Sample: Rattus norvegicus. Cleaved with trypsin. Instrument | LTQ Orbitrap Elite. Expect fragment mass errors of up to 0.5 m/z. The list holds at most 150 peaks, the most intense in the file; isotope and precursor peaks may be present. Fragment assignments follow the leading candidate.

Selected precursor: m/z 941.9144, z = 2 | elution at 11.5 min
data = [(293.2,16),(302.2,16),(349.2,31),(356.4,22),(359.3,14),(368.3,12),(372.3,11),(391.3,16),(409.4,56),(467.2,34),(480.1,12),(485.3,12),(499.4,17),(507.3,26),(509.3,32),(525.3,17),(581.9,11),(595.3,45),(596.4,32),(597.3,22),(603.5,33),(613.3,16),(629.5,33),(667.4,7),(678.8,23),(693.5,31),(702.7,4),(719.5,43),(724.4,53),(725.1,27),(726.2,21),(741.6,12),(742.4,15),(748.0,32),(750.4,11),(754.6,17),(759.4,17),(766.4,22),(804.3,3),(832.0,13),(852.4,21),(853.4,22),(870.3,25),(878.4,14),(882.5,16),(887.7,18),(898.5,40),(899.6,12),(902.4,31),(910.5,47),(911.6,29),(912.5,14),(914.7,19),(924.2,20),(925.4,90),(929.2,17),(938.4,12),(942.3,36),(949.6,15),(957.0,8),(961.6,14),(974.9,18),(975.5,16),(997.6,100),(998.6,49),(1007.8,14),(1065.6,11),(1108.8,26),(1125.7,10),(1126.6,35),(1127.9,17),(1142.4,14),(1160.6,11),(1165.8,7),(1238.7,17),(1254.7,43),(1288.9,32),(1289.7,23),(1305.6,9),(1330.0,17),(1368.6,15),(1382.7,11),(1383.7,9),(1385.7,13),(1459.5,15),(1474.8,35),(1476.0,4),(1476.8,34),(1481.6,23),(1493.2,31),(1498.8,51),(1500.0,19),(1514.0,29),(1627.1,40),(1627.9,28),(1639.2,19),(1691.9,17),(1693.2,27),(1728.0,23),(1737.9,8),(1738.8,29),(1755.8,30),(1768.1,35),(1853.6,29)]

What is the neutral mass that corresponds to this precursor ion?
It comes to 1881.814 Da, via (m/z − 1.00728) × 2.

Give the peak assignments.
409.4 y3 +YAR, 595.3 y5 +AD, 724.4 y6 +E, 910.5 y7 +W, 997.6 y8 +S, 499.4 y8++, 1125.7 y9 +Q, 1254.7 y10 +E, 1627.1 y13 +ENE, 629.5 b5, 1288.9 b10, 1474.8 b12 +AD, 1737.9 y14-NH3, 368.3 b3-H2O, 741.6 b6-NH3, 1691.9 b14-NH3, 911.6 y7 13C, 998.6 y8 13C, 1627.9 y13 13C

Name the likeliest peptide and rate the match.
* KQENEEQSWEADYAR (0.99)

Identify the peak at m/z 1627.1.
m/z 1627.1 is assigned as y13, that is, the last 13 residues (ENEEQSWEADYAR), charge 1+.

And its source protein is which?
Caprin family member 2 (Caprin2, A0ABK0M449), residues 388 to 402.